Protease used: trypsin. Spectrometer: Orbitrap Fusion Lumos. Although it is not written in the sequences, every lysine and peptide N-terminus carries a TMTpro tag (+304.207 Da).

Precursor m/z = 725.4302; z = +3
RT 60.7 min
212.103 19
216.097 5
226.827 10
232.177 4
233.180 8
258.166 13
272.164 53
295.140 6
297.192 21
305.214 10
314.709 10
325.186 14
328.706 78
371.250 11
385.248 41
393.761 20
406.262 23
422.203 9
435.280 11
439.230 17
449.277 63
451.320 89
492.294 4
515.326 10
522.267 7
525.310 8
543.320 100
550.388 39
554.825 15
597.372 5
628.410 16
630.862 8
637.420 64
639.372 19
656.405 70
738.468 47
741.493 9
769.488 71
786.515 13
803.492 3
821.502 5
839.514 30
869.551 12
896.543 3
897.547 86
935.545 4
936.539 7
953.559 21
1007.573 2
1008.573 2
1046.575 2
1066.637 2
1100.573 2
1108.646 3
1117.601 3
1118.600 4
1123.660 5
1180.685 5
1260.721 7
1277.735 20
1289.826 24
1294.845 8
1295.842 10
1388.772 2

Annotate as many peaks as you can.
212.103  int(PGG)
216.097  int(NT)
272.164  b2 2+
305.214  cleaved tag
325.186  int(PGGL)
328.706  b3 2+
385.248  b4 2+
406.262  b1
439.230  int(PGGLN)
449.277  b5 2+
451.320  y1
492.294  int(HLLQ)
515.326  a2
525.310  b2-H2O
543.320  b2
550.388  y2
554.825  b8 2+
628.410  a3
630.862  y10-NH3 2+
637.420  y3
639.372  y10 2+
656.405  b3
738.468  y4
741.493  a4
769.488  b4
821.502  y5-H2O
839.514  y5
869.551  a5
897.547  b5
935.545  y6-H2O
936.539  y6-NH3
953.559  y6
1066.637  y7
1108.646  b8
1123.660  y8
1180.685  y9
1260.721  y10-NH3
1277.735  y10
1388.772  y11-NH3

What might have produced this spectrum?
* THLLQPGGLNTTSVK, 99%

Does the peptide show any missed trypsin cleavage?
No missed cleavages.